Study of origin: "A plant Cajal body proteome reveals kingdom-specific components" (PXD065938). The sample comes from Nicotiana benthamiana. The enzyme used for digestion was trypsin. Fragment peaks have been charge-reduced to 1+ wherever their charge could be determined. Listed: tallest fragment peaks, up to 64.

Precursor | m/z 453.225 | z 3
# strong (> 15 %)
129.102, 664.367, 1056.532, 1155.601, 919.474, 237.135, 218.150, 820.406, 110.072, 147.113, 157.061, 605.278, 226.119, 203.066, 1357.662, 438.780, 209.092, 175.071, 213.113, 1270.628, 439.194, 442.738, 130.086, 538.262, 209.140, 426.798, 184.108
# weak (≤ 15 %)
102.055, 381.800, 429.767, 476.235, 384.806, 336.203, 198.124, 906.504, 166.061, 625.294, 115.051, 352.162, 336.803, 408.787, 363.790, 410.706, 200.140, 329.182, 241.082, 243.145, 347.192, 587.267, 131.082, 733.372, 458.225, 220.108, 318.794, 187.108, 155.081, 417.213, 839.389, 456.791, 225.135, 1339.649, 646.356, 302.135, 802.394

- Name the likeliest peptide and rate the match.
  SDVHVSKEEEAK (99%)

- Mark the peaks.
  imm. E	102.055
imm. H	110.072
y1-H2O	129.102
y1-NH3	130.086
y1	147.113
a2	175.071
internal VS	187.108
y2-H2O	200.140
b2	203.066
internal VH-CO	209.140
y2	218.150
internal VH	237.135
b3	302.135
y3-H2O	329.182
internal VHV	336.203
y3	347.192
internal DVH	352.162
y7^2+	410.706
b4	439.194
y4-H2O	458.225
y4	476.235
b5	538.262
y5-H2O	587.267
y5	605.278
b6	625.294
y6	733.372
y7-H2O	802.394
y7	820.406
y8	919.474
y9	1056.532
y10	1155.601
y11	1270.628
precursor	1357.662

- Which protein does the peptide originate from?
  Uncharacterized protein LOC104213946 (LOC104213946, A0A1U7V0N4, Nicotiana sylvestris), residues 12 to 23 (not unique: other genes encoding it, 1).